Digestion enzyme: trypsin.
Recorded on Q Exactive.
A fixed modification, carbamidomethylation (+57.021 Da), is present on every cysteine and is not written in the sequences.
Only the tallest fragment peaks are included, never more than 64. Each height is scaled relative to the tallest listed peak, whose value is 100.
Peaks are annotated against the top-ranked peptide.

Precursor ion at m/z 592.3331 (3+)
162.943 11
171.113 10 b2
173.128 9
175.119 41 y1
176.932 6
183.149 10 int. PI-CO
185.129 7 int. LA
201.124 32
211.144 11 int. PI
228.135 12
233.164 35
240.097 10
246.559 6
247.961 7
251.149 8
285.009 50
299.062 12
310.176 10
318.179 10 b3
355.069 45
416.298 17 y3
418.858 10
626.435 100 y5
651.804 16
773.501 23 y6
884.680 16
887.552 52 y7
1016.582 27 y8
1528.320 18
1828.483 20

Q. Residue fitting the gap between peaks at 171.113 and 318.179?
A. That is a gap of 147.066, so it matches phenylalanine (F) (residue mass 147.068).

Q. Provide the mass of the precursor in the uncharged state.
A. Computed: 1773.977 Da. Method: (m/z − 1.00728) × 3.

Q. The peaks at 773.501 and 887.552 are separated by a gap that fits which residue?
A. That is a gap of 114.051, so it matches asparagine (N) (residue mass 114.043).

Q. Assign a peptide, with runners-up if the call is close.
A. AVFLAEQENFPILKR
ID confidence: very high, 99%